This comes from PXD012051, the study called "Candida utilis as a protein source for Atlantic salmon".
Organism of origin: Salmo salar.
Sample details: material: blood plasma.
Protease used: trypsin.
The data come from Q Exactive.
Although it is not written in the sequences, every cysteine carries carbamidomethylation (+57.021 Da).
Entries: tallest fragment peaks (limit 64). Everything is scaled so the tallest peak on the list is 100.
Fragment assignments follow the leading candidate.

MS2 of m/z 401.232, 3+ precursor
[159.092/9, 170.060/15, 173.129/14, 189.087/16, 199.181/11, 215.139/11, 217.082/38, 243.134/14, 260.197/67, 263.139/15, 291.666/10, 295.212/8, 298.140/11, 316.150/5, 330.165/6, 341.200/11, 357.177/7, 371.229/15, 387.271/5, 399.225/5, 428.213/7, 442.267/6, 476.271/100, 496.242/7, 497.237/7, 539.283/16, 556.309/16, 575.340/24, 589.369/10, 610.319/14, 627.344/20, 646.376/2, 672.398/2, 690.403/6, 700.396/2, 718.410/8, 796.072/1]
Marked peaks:
260.197 y2 +LK
476.271 y4 +SE
575.340 y5 +V
646.376 y6 +A
442.267 b4
556.309 b5 +N
627.344 b6 +A
371.229 y3-H2O
295.212 b3-H2O
539.283 b5-NH3
610.319 b6-NH3
189.087 internal SE-CO
215.139 internal IE-CO
217.082 internal SE
243.134 internal IE
298.140 internal VSE-H2O
316.150 internal VSE
330.165 internal SEL
357.177 internal IEN
428.213 internal IENA
Peptide call: AKIENAVSELK
Estimated confidence: 0.50
Also possible: AKLENAVSELK (prob. 0.50)
The sequence fits with Ile and with Leu.